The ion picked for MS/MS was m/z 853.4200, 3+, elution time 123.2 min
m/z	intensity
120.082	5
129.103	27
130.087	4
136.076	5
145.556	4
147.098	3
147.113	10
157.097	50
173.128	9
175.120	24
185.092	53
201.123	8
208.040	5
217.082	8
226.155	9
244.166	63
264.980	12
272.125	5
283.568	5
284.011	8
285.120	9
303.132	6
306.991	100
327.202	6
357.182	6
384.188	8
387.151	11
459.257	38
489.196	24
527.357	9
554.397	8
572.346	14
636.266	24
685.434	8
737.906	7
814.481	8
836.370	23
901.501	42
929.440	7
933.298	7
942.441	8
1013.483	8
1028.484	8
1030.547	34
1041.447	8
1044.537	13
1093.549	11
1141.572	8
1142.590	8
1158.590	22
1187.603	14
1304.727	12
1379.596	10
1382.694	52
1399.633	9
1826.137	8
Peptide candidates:
1) SPSDTLDGRNENLQESEILSQPK isolated at M+1 | 90%
Formula: C105H173N31O43 | Explained intensity: 48% | Source protein: Partner and localizer of BRCA2 (PALB2, Q86YC2) | Taxon: Homo sapiens | Observed mass: 2557.238 Da (M+1 peak)
Ion assignments: 129.103: y1-H2O, 130.087: y1-NH3, 147.113: y1, 157.097: a2, 173.128: int LS-CO, 185.092: b2, 201.123: int LS, 217.082: int DT, 226.155: y2-H2O, 244.166: y2, 272.125: b3, 387.151: b4, 459.257: y4, 572.346: y5, 685.434: y6, 901.501: y8, 929.440: b9, 1030.547: y9, 1141.572: y10-NH3, 1158.590: y10, 1399.633: b13

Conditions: This sample is of Homo sapiens origin. Digestion protease: trypsin. The data were collected using HCD fragmentation.